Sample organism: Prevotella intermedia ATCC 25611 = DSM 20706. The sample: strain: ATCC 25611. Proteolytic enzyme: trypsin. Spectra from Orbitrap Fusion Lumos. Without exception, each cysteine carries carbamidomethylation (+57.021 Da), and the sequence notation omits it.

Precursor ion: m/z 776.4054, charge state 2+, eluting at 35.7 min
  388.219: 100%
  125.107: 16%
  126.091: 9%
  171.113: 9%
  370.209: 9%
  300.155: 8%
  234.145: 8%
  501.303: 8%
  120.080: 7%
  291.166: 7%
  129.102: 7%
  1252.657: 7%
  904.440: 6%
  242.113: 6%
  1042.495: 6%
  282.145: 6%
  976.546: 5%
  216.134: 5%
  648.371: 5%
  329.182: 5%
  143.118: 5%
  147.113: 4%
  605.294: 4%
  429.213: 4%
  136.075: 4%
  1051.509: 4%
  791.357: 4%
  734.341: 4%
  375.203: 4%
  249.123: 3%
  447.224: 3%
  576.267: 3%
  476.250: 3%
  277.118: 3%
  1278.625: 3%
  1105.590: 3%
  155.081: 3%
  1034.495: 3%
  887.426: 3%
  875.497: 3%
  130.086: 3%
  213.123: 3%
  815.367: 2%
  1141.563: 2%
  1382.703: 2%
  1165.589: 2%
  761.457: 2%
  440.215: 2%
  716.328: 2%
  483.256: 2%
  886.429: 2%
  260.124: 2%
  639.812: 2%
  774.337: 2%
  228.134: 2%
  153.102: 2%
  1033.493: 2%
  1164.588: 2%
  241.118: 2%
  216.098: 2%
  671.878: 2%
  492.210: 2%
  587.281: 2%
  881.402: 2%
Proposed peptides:
1) [Acetyl]-KEFETNLFIPGSK (90%)
Calculated monoisotopic mass: 1550.7981 Da
Mass error: -1.2 ppm
Backbone bonds with an ion: 12 of 12
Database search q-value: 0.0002
Order not fixed by the main ion series: none
Matched peaks: 120.080 immonium F, 129.102 y1-H2O, 130.086 y1-NH3, 143.118 a1, 147.113 y1, 155.081 internal-PG, 171.113 b1, 216.098 internal-TN, 216.134 y2-H2O, 228.134 internal-NL, 234.145 y2, 242.113 internal-PGS, 249.123 internal-EF-CO, 277.118 internal-EF, 282.145 b2-H2O, 291.166 y3, 300.155 b2, 329.182 internal-TNL, 370.209 y4-H2O, 375.203 internal-NLF, 388.219 y4, 429.213 b3-H2O, 447.224 b3, 476.250 internal-TNLF, 492.210 internal-FETN, 501.303 y5, 576.267 b4, 648.371 y6, 761.457 y7, 774.337 b6-NH3, 791.357 b6, 875.497 y8, 886.429 b7-H2O, 904.440 b7, 976.546 y9, 1033.493 b8-H2O, 1051.509 b8, 1105.590 y10, 1164.588 b9, 1165.589 b9 isotope, 1252.657 y11